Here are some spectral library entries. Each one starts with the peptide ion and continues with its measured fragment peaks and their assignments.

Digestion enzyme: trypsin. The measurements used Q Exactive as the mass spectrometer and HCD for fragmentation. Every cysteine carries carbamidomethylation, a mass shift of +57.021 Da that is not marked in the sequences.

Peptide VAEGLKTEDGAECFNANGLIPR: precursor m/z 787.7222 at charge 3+
171.113|0.188 <b2>
175.119|0.187 <y1>
179.048|0.068
186.087|0.082 <int. NA>
186.123|0.088
187.108|0.154
201.123|0.068
242.150|0.067
250.085|0.076
272.172|1.000 <y2>
274.119|0.085
277.155|0.074
287.173|0.082
292.129|0.111
363.166|0.337
371.233|0.066
385.256|0.281 <y3>
451.164|0.080
470.263|0.081 <b5>
476.249|0.079
522.204|0.109
549.278|0.084
555.362|0.248 <y5>
609.311|0.147
635.297|0.066
644.347|0.141
669.404|0.421 <y6>
740.443|0.338 <y7>
755.440|0.119
755.931|0.096
777.935|0.265
778.431|0.406
828.444|0.069 <b8>
837.457|0.093 <y8-NH3>
846.880|0.122 <b16++>
854.485|0.562 <y8>
883.461|0.163
884.467|0.310
901.420|0.083
902.438|0.077
903.457|0.068
918.972|0.142
932.411|0.128 <b18++>
936.456|0.123
943.473|0.102 <b9>
944.491|0.079
984.527|0.097 <y9-NH3>
1000.499|0.089 <b10>
1001.552|0.294 <y9>
1004.022|0.112
1053.527|0.067 <b11-H2O>
1071.532|0.201 <b11>
1085.539|0.067
1095.549|0.160
1096.546|0.520
1097.548|0.626
1145.577|0.068
1161.581|0.196 <y10>
1185.600|0.080
1189.541|0.074
1200.575|0.228 <b12>
1223.703|0.090
1287.684|0.241
1360.603|0.088 <b13>
Posterior probability: 99%

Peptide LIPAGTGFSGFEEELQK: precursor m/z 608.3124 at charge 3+
129.102|0.203 <y1-H2O>
130.086|0.167 <y1-NH3>
136.075|0.211
141.102|0.159
143.118|0.099
147.113|0.312 <y1>
169.061|0.128
169.097|0.198
175.119|0.146
177.102|0.485
186.087|0.244
187.144|0.494
197.128|0.106
199.180|1.000 <a2>
201.123|0.116
205.097|0.244
215.139|0.167
226.118|0.159 <int. PAG>
227.175|0.303 <b2>
233.164|0.182
242.150|0.126
257.160|0.099 <y2-H2O>
258.144|0.193 <y2-NH3>
275.171|0.173 <y2>
277.118|0.124
294.181|0.136
300.642|0.210
309.156|0.109
321.682|0.152
333.155|0.130
352.131|0.139
366.177|0.153
384.186|0.144 <int. PAGTG>
388.255|0.228 <y3>
461.731|0.104 <y7++>
497.259|0.257
503.266|0.147
517.300|0.225 <y4>
531.251|0.237
567.304|0.109
579.316|0.249
600.276|0.126
642.357|0.280
644.372|0.186
646.340|0.549 <y5>
650.350|0.679
657.298|0.271
658.293|0.100
665.844|0.115
675.305|0.160
679.840|0.115
757.353|0.143
763.434|0.302
775.382|0.816 <y6>
790.375|0.157
798.880|0.341 <y15++>
864.484|0.431
922.450|0.225 <y7>
938.961|0.157
979.473|0.291 <y8>
1001.527|0.413
1011.513|0.103
1066.504|0.251 <y9>
1270.607|0.108
Posterior probability: 99%